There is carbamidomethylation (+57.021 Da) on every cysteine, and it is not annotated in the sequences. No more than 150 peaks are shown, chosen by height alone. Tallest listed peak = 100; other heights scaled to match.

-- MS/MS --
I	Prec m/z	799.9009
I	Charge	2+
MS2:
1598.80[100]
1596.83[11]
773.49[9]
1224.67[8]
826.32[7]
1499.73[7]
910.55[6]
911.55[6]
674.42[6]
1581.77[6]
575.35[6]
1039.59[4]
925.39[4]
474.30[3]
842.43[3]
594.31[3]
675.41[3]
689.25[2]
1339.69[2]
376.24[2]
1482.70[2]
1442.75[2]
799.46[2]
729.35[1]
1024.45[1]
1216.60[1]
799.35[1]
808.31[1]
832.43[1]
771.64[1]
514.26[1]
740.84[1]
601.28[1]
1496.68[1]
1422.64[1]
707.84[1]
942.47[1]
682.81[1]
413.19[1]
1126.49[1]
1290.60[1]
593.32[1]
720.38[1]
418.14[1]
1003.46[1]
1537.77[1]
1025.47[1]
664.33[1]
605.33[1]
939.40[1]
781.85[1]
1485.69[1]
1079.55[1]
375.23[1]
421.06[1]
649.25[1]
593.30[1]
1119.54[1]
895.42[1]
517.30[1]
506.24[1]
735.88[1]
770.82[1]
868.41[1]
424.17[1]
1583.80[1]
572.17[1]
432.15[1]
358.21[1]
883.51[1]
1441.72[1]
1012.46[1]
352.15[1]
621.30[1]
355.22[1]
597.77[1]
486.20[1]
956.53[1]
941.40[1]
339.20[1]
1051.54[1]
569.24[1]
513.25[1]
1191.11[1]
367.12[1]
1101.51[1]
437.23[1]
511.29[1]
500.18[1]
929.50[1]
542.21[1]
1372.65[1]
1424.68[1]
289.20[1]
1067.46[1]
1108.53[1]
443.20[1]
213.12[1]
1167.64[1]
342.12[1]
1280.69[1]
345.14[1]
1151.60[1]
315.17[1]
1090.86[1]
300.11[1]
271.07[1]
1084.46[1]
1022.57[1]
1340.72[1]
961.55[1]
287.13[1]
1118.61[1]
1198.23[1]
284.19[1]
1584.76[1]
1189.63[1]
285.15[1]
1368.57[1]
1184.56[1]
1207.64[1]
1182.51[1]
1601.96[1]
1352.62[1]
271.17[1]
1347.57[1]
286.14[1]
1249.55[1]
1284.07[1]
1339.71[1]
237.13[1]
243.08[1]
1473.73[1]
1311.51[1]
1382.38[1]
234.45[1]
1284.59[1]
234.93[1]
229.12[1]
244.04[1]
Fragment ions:
  375.23 y3
  474.30 y4
  575.35 y5
  674.42 y6
  773.49 y7
  910.55 y8
  1039.59 y9
  1167.64 y10
  1224.67 y11
  1339.69 y12
  1499.73 y13
  432.15 b4
  689.25 b6
  826.32 b7
  925.39 b8
  1024.45 b9
  1424.68 b13
  358.21 y3-NH3
  1022.57 y9-NH3
  511.29 y9-H2O^2+
  1207.64 y11-NH3
  1482.70 y13-NH3
  542.21 b5-H2O
  808.31 b7-H2O
  1598.80 p
  911.55 y8 isotope
Proposed sequence: VCDGQEHVVTVSLR [99%]
Mods: only the fixed ones; Explained intensity: 66%; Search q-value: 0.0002; Source protein: Growth arrest-specific protein 6 (GAS6, Q14393); Residues: 569-582; Protein's organism: Homo sapiens; Measured neutral mass: 1597.787 Da

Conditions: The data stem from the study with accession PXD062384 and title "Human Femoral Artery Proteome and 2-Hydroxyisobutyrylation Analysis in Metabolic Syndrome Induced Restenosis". The sample derives from Homo sapiens. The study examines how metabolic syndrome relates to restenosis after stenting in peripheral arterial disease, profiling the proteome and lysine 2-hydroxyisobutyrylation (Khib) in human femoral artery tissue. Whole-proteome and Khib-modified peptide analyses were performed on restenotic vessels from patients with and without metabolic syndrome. The peptides come from proteins digested with trypsin. Instrument: timsTOF Pro. Fragment m/z values are singly charged equivalents where a charge could be assigned, and as recorded otherwise.